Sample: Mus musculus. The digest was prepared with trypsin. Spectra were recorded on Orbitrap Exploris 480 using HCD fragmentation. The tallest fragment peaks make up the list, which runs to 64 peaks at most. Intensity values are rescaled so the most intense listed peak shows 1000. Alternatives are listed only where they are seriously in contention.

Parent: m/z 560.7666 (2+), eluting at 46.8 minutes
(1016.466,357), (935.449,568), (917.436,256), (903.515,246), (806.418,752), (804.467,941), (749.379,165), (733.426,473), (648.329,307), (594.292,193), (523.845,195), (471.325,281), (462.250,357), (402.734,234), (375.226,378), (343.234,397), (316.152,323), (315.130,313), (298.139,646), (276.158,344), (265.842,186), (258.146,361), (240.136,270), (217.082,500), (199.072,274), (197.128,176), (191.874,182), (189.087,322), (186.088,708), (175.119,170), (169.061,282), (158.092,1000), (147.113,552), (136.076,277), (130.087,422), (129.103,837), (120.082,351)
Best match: NAEGTWSVEK (very strong, 99%)
PTMs: none
Precursor error: -0.9 ppm
Backbone bonds with an ion: 8 of 9
Organism: Mus musculus
Order not shown by the fragments: N1-A2
Matched peaks: 147.11 (y1 +K), 276.16 (y2 +E), 375.23 (y3 +V), 462.25 (y4 +S), 648.33 (y5 +W), 749.38 (y6 +T), 806.42 (y7 +G), 935.45 (y8 +E), 186.09 (b2 +NA), 315.13 (b3 +E), 129.10 (y1-H2O), 130.09 (y1-NH3), 258.15 (y2-H2O), 316.15 (y5-NH3++), 917.44 (y8-H2O), 169.06 (b2-NH3), 158.09 (a2)